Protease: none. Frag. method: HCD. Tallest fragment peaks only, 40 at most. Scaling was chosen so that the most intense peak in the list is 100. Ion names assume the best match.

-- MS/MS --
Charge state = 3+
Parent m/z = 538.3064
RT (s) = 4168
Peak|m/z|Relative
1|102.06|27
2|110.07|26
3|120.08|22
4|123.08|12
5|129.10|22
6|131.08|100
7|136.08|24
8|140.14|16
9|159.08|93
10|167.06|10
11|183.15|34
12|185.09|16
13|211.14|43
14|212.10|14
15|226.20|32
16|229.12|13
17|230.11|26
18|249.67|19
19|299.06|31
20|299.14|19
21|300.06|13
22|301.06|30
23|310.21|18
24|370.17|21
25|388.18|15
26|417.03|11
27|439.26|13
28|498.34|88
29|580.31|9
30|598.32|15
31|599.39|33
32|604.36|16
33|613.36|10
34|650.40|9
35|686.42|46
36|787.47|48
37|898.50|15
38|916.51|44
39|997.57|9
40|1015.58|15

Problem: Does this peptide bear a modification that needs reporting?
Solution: No, nothing to report.

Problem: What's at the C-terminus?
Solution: Leucine or isoleucine, i.e. L/I.

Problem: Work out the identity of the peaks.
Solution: 102.06 immonium E, 131.08 a(2)+, 159.08 b(2)+, 183.15 int(PL-CO), 211.14 int(PL), 212.10 b(3)-H2O+, 229.12 int(VE), 230.11 b(3)+, 249.67 y(4)++, 299.14 b(4)-H2O+, 310.21 int(PLV), 370.17 b(5)-H2O+, 388.18 b(5)+, 439.26 int(PLVE), 498.34 y(4)+, 580.31 b(7)-H2O+, 598.32 b(7)+, 599.39 y(5)+, 604.36 y(11)-H2O++, 613.36 y(11)++, 686.42 y(6)+, 787.47 y(7)+, 898.50 y(8)-H2O+, 916.51 y(8)+, 997.57 y(9)-H2O+, 1015.58 y(9)+

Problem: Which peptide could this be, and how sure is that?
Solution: SAASAPLVETSTPLRL
Posterior probability: 99%
Other contenders: n/a

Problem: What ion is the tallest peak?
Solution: m/z 131.08: a(2)+, the first 2 residues (SA), charge 1+, minus CO.